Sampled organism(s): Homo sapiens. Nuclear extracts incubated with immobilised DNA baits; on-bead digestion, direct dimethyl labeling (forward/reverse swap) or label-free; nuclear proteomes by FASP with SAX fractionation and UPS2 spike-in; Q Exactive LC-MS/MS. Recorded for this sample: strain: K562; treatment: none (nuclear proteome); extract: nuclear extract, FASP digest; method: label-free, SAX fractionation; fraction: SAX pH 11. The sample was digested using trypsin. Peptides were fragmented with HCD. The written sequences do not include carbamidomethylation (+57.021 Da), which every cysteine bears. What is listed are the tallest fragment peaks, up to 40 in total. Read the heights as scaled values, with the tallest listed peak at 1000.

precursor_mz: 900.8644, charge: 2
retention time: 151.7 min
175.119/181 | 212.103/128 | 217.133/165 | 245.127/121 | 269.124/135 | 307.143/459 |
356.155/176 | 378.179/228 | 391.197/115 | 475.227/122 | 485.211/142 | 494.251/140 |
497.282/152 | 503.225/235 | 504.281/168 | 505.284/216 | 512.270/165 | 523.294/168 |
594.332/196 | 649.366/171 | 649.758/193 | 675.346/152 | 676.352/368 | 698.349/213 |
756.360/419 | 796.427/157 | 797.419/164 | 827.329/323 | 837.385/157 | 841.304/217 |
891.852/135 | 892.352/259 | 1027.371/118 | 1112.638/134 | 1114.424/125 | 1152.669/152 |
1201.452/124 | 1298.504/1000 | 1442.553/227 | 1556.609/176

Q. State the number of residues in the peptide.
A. Number of residues: 15.

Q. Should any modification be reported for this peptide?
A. No reportable modification.

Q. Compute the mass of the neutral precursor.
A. 1799.714 Da, where the mass equals 2 times (m/z − 1.00728).

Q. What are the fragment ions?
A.
175.119  y1
212.103  PN internal
217.133  a2
245.127  b2
269.124  PNG internal
356.155  PNGS internal
475.227  a5
485.211  b5-H2O
503.225  b5
649.758  y10^2+
827.329  y14^2+
841.304  y6
891.852  prec-H2O^2+
892.352  prec-NH3^2+
1027.371  y7
1114.424  y8
1201.452  y9
1298.504  y10
1442.553  y12
1556.609  y13

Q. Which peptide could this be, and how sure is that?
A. FPNGSPSSWCCSVCR (confidence 0.99)